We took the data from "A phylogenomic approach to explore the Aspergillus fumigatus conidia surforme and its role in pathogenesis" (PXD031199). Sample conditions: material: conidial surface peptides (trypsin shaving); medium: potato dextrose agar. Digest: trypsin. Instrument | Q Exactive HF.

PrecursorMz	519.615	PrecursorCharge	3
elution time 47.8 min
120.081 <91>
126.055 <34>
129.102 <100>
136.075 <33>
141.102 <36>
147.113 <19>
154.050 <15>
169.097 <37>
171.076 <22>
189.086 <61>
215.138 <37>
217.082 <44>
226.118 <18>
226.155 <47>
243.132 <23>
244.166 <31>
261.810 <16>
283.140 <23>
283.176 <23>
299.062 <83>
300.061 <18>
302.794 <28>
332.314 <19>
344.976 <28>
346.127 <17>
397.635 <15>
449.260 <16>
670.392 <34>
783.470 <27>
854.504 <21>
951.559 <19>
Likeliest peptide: SEELFPALGSGPKPK [99%]
Mods: none | Chemical formula: C71H113N17O22 | Theoretical neutral mass: 1555.8246 Da | Intensity explained: 52% | Bond coverage: 8 of 14 | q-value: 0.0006 | Measured neutral mass: 1555.823 Da | Order taken from the database: S1-E2, L4-F5, G9-K13
Matched peaks: 147.11 y1 | 244.17 y2 | 670.39 y7 | 783.47 y8 | 854.50 y9 | 951.56 y10 | 217.08 b2 | 346.13 b3 | 129.10 y1-H2O | 226.16 y2-H2O | 189.09 a2 | 283.18 int. GPK | 120.08 F immonium